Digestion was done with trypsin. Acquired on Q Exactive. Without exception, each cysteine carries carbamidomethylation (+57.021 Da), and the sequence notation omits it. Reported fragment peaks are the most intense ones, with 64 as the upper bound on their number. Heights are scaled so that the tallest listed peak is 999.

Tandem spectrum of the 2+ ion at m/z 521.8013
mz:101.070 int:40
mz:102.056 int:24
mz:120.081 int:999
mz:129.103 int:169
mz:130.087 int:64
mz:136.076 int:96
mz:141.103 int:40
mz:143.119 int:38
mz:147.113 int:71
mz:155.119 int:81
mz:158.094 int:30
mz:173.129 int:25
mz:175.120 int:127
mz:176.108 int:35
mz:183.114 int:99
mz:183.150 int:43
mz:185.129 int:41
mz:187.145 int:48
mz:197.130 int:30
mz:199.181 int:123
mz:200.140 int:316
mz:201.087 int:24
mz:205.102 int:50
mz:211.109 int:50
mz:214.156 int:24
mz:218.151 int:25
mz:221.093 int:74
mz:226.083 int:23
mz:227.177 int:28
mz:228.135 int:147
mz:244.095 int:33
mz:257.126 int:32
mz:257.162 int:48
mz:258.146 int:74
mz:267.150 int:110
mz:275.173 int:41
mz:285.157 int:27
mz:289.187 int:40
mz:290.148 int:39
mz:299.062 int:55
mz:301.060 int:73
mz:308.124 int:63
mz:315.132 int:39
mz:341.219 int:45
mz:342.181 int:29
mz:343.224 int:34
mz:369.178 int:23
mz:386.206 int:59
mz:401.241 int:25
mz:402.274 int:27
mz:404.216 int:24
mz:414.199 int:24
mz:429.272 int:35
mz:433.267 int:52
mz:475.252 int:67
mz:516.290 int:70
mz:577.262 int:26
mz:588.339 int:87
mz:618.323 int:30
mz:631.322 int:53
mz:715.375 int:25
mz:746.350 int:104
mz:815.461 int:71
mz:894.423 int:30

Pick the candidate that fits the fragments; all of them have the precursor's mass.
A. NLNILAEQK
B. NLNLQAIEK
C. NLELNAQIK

A

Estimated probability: 0.99
Assigned peaks: 147.113 (y1), 275.173 (y2), 404.216 (y3), 475.252 (y4), 588.339 (y5), 815.461 (y7), 228.135 (b2), 342.181 (b3), 129.103 (y1-H2O), 130.087 (y1-NH3), 257.162 (y2-H2O), 258.146 (y2-NH3), 386.206 (y3-H2O), 211.109 (b2-NH3), 200.140 (a2), 341.219 (internal LNI), 101.070 (imm. Q), 102.056 (imm. E)